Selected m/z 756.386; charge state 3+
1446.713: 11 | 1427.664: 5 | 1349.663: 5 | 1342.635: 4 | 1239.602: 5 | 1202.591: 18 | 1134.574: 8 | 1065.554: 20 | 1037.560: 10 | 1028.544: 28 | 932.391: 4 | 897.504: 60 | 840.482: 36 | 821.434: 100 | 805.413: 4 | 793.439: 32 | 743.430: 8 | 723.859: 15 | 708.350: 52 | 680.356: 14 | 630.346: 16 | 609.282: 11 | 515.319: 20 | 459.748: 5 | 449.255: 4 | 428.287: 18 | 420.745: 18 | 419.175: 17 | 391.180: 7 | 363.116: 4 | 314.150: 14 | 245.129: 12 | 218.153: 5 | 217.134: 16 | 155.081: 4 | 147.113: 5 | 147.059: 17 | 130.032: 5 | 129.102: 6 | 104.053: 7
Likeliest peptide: GRTMYVIPFC[+71.0371]MGPLDSPLAK
Match probability: 90%
Modifications: propionamide on C10
Monoisotopic mass: 2266.1312 Da
Cleavages seen: 14 of 19
Stretches of unproven order: G1-Y5, P17-L18
Annotated peaks: immonium M = 104.053 | y1-H2O = 129.102 | y1 = 147.113 | int GP = 155.081 | int PF-CO = 217.134 | y2 = 218.153 | int PF = 245.129 | int C[+71.0371]MG = 363.116 | int PFC[+71.0371] = 419.175 | y8++ = 420.745 | y4 = 428.287 | y9++ = 449.255 | b8++ = 459.748 | y5 = 515.319 | b5 = 609.282 | y6 = 630.346 | a6 = 680.356 | b6 = 708.350 | y13++ = 723.859 | y7 = 743.430 | a7 = 793.439 | b7 = 821.434 | y8 = 840.482 | y9 = 897.504 | y10 = 1028.544 | a9 = 1037.560 | b9 = 1065.554 | y11 = 1202.591 | b10 = 1239.602 | y12 = 1349.663 | b12 = 1427.664 | y13 = 1446.713

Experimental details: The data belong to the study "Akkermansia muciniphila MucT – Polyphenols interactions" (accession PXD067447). Source species: Akkermansia muciniphila ATCC BAA-835. Experimental condition: strain: MucT (ATCC BAA-835); material: cells; medium: basal medium; treatment: vehicle control; time: 21 h. Digestion: trypsin. Tandem mass spectra were obtained on Orbitrap Exploris 480 by means of HCD fragmentation.